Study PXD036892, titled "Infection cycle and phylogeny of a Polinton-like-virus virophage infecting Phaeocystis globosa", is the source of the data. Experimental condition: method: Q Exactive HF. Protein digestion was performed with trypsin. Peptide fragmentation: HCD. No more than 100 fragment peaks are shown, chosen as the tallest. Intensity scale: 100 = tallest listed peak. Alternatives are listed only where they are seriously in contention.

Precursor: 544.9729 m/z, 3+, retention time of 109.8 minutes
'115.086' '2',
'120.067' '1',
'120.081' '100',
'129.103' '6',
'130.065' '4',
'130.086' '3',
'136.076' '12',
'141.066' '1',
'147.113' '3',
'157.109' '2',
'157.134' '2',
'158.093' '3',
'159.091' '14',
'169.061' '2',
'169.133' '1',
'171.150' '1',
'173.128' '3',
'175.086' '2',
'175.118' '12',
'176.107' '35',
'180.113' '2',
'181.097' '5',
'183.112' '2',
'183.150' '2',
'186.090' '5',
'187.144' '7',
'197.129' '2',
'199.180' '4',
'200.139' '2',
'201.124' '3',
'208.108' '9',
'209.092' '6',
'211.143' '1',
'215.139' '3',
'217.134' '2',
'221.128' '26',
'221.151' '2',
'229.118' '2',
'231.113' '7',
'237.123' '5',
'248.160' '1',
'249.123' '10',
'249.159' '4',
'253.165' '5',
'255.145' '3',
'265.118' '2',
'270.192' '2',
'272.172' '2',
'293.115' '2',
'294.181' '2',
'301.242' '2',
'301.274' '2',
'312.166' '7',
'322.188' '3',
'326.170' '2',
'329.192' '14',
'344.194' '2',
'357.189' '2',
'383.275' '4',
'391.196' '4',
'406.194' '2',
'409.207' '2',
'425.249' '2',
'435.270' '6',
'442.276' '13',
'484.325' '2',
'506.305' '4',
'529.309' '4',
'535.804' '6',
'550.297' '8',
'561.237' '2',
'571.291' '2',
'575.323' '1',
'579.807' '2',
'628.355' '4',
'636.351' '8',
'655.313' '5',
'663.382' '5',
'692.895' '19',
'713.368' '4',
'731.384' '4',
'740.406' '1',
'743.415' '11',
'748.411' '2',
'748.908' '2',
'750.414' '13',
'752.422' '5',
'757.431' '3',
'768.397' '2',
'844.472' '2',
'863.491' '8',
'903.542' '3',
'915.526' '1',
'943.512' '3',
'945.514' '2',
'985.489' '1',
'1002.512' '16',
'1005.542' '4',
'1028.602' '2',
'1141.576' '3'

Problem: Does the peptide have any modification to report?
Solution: No modification to report.

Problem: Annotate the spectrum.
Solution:
  120.081 Imm-F
  136.076 Imm-Y
  157.109 y1-H2O
  158.093 y1-NH3
  159.091 Imm-W
  175.118 y1
  187.144 internal TI-CO
  197.129 internal TI-H2O
  215.139 internal TI
  221.128 a2
  231.113 b2-H2O
  249.123 b2
  255.145 y2-NH3
  270.192 internal IR
  272.172 y2
  312.166 y3-NH3
  329.192 y3
  344.194 b3-H2O
  357.189 internal WIG
  383.275 internal IIR
  425.249 y4-NH3
  442.276 y4
  484.325 internal TIIR
  571.291 y9-NH3^2
  579.807 y9^2
  628.355 y5
  636.351 y10^2
  692.895 y11^2
  743.415 y12^2
  985.489 y8-NH3
  1002.512 y8
  1005.542 b8
  1141.576 y9-NH3

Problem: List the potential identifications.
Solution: FTIIRPYNWIGPR
Confidence: secure, 99%

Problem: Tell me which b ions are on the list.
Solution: b2 and b8.

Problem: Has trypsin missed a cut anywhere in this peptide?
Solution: It has none.

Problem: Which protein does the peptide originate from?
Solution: NAD-dependent epimerase/dehydratase domain-containing protein (PANT1444_LOCUS6260, A0A7S0EAR5, Phaeocystis antarctica), residues 212 to 224.